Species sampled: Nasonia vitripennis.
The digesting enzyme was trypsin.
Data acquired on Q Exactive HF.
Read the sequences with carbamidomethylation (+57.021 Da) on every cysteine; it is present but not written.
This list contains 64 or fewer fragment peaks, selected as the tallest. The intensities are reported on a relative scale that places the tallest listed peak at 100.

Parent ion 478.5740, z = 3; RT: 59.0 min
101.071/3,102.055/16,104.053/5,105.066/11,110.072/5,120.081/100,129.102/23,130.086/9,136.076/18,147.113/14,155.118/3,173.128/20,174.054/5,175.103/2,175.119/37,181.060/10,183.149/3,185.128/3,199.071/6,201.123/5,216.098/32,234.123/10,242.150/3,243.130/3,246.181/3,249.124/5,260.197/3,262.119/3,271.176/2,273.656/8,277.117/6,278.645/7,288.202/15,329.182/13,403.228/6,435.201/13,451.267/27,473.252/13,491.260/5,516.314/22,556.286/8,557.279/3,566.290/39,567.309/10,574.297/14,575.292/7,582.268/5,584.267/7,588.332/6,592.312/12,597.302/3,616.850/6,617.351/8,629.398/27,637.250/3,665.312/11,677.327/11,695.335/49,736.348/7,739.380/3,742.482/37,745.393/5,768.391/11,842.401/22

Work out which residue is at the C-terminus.
R = arginine.

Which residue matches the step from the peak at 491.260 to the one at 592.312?
Measured gap 101.052 versus residue mass 101.048: a match to threonine (T).

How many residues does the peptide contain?
Number of residues: 11.

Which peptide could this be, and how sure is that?
#1 KFNTTFEDYLR: 0.99

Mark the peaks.
102.055 is imm(E), 120.081 is imm(F), 136.076 is imm(Y), 175.119 is y1, 234.123 is internal-FN-28, 249.124 is internal-TF, 262.119 is internal-FN, 271.176 is y2-17, 277.117 is internal-FE, 288.202 is y2, 451.267 is y3, 473.252 is b4-18, 491.260 is b4, 566.290 is y4, 574.297 is b5-18, 575.292 is b5-17, 592.312 is b5, 677.327 is y5-18, 695.335 is y5, 739.380 is b6, 842.401 is y6
Further peaks fit a co-eluting peptide: SQLLILDR/2 at m/z 479.29, with 216.098 is b2, 329.182 is b3, 403.228 is y3, 516.314 is y4, 629.398 is y5, 742.482 is y6